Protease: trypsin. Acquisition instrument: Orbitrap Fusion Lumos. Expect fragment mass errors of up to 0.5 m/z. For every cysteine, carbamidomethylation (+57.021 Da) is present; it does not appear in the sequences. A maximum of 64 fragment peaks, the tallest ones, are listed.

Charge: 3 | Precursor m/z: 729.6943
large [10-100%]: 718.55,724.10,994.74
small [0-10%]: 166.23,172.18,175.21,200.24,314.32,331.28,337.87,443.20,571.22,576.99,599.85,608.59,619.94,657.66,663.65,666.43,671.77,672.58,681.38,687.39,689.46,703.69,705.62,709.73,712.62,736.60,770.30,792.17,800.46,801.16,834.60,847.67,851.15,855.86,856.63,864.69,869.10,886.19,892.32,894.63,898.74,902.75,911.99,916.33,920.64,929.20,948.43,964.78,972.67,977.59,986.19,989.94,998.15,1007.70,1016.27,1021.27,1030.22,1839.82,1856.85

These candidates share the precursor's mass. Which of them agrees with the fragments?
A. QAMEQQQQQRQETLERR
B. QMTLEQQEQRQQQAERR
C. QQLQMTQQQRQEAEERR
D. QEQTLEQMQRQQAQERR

A, peptide QAMEQQQQQRQETLERR.

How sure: 99%
Ion assignments: y1 175.21, y10 2+ 672.58, y15 2+ 994.74, y16 2+ 1030.22, y16 3+ 687.39, b16-H2O 2+ 998.15, y14 2+ or b15 2+ 929.20, parent-H2O 3+ 724.10